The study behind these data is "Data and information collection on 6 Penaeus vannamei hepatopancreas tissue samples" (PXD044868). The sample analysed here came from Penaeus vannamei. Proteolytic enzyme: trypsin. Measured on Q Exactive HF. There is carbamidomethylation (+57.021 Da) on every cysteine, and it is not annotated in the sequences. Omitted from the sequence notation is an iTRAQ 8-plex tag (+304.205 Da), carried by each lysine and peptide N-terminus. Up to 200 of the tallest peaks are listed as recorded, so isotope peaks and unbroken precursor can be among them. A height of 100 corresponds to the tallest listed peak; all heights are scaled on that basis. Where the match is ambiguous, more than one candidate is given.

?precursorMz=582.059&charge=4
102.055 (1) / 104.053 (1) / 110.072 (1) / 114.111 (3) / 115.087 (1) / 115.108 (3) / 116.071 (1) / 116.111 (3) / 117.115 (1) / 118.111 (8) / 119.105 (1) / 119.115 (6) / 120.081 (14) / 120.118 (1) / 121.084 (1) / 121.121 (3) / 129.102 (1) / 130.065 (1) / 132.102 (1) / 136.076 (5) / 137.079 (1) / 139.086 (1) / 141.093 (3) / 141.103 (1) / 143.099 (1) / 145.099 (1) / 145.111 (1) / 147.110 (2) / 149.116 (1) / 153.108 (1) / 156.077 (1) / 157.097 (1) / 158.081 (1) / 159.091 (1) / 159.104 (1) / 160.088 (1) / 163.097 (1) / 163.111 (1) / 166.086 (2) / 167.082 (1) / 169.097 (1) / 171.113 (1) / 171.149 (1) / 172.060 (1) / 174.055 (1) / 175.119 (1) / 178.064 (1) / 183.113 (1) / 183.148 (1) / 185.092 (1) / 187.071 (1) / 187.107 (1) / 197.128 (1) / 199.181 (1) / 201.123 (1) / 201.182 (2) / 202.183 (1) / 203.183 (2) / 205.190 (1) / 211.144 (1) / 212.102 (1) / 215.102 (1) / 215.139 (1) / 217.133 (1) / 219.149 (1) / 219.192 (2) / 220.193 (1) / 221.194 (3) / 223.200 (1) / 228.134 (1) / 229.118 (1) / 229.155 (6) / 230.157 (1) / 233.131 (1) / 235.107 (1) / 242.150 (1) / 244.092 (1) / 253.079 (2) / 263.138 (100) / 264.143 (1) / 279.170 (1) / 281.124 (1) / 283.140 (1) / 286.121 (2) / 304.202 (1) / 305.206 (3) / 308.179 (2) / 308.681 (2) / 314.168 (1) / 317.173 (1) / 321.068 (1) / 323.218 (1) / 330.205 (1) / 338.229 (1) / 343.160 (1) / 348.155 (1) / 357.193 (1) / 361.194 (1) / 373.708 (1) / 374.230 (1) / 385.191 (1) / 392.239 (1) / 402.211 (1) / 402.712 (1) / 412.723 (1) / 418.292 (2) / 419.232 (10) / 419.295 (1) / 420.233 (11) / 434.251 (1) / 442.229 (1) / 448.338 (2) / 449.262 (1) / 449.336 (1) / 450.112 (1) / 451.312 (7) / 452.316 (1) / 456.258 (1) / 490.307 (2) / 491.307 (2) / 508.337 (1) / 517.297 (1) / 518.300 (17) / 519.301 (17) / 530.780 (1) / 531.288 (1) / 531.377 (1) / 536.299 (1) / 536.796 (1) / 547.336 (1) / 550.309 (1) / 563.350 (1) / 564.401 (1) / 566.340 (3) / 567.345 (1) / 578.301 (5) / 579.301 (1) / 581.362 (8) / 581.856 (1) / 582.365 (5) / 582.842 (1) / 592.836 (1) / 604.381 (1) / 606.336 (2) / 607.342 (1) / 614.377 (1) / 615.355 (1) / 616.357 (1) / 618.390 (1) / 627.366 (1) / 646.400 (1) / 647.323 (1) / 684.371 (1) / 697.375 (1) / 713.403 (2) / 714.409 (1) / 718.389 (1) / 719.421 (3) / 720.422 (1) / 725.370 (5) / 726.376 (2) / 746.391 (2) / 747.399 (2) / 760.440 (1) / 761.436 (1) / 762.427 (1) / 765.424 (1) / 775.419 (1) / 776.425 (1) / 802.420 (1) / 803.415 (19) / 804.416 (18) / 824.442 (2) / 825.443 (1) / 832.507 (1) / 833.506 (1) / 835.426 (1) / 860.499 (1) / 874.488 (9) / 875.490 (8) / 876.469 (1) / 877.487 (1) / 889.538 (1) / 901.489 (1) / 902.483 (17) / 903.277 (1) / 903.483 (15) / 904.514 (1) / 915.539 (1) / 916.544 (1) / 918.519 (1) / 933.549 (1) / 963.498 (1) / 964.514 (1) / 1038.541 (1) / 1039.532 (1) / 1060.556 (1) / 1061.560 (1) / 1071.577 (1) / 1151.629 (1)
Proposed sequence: SGEFVVDLNPSYFDK - high
Modified residues: only the fixed ones
Elemental formula: C93[13C]14H161N23[15N]2O32
Intensity explained: 16%
Bond coverage: 13 of 14
From protein: Putative leucine-rich glioma-inactivated protein 1-like (C7M84_006289, A0A3R7MFS1)
Location: 136-150
Taxon: Penaeus vannamei
Neutral mass: 2324.207 Da
Cleavage: one end was not made by the enzyme
Stretches of unproven order: V6-D7
Identified fragments: {"102.06": "imm. E", "114.11": "tag reporter", "115.11": "tag reporter", "116.11": "tag reporter", "117.12": "tag reporter", "118.11": "tag reporter", "119.11": "tag reporter", "119.12": "tag reporter", "120.12": "tag reporter", "121.12": "tag reporter", "136.08": "imm. Y", "137.08": "imm. Y M+1", "392.24": "b1", "449.26": "b2", "451.31": "y1", "452.32": "y1 M+1", "530.78": "y6^2", "550.31": "a3", "566.34": "y2", "567.35": "y2 M+1", "578.30": "b3", "579.30": "b3 M+1", "697.38": "a4", "713.40": "y3", "714.41": "y3 M+1", "725.37": "b4", "726.38": "b4 M+1", "824.44": "b5", "825.44": "b5 M+1", "876.47": "y4", "963.50": "y5", "1038.54": "b7", "1060.56": "y6", "1061.56": "y6 M+1", "1151.63": "b8"}